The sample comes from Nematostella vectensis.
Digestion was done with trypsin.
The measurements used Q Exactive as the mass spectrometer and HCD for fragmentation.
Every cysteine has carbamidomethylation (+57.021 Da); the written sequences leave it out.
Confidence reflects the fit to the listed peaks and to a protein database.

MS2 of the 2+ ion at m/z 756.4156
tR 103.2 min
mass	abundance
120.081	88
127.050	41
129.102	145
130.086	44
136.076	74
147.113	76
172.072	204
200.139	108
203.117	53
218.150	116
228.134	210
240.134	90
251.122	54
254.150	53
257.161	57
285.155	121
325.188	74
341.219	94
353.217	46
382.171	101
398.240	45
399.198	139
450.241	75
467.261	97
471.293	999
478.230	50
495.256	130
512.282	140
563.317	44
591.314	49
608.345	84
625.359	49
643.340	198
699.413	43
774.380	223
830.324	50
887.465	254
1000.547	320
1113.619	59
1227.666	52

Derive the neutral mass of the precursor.
The calculation (m/z − 1.00728) × 2 returns 1510.817 Da.

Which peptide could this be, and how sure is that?
* GNINILLMGDPGVAK - confident, 99%

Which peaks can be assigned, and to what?
147.11 y1 +K
218.15 y2 +A
471.29 y5 +PGV
643.34 y7 +GD
774.38 y8 +M
887.47 y9 +L
1000.55 y10 +L
1227.67 y12 +NI
172.07 b2 +GN
285.16 b3 +I
399.20 b4 +N
512.28 b5 +I
129.10 y1-H2O
130.09 y1-NH3
200.14 y2-H2O
382.17 b4-NH3
495.26 b5-NH3
608.35 b6-NH3
257.16 a3
228.13 int NI
254.15 int PGV
325.19 int PGVA
341.22 int INI

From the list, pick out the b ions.
b2, b3, b4 and b5.

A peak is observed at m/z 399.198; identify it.
m/z 399.198, ion b4, the first 4 residues (GNIN), charge 1+.

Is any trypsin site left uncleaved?
None were missed.

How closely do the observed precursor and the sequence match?
The m/z should be 756.4162 in theory, so the error is -0.7 ppm.